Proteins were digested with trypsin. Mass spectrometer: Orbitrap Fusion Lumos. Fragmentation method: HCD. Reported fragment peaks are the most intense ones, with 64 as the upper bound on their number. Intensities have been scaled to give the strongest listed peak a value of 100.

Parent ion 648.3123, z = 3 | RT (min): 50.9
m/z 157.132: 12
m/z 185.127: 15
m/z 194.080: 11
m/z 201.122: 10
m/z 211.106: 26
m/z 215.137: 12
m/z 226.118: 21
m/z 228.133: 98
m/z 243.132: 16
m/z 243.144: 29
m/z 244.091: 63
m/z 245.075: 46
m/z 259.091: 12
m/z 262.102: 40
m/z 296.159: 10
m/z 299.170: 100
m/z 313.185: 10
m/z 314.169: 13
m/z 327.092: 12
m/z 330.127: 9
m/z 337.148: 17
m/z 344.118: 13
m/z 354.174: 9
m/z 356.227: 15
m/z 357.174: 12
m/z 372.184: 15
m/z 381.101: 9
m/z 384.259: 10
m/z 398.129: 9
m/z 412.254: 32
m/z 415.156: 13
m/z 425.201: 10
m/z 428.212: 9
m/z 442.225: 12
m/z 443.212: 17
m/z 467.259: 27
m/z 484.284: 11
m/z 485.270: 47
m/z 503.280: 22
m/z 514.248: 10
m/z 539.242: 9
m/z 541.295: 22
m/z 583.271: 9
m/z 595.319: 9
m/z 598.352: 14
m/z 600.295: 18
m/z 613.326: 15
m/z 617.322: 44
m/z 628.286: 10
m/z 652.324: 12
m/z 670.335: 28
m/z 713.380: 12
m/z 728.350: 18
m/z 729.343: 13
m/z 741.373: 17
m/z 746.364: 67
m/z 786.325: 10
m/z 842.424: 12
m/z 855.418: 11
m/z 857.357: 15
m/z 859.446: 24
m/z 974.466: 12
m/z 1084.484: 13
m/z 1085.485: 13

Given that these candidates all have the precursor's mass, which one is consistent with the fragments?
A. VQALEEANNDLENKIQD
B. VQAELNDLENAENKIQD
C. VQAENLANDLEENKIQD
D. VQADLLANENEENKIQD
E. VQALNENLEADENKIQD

A, VQALEEANNDLENKIQD.

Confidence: 99%
Ion assignments: b3 = 299.17, b2 = 228.13, y6 = 746.36, y2-H2O = 244.09, y4-H2O = 485.27, y2-NH3 = 245.08, y5 = 617.32, y2 = 262.10, b4 = 412.25, internal NK = 243.14, b6 = 670.34, b2-NH3 = 211.11, y7 = 859.45, b5 = 541.30, y4 = 503.28, y6-H2O = 728.35, y5-NH3 = 600.30, b7 = 741.37, internal ALEE = 443.21, internal LE = 243.13, internal ENK = 372.18, internal NKI = 356.23, internal AL = 185.13, y6-NH3 = 729.34, internal ANND = 415.16, internal ALE = 314.17, b10 isotope = 1085.49, internal NND = 344.12, b10 = 1084.48, internal QALE = 442.23, internal AL-CO = 157.13, y3-H2O = 357.17, y8 = 974.47, internal EE = 259.09, a7 = 713.38, b6-H2O = 652.32, y7-NH3 = 842.42, internal LE-CO = 215.14, b8 = 855.42, internal NKIQ = 484.28, internal QAL = 313.19, internal ALE-H2O = 296.16, a4 = 384.26, internal ENK-H2O = 354.17, internal EEA = 330.13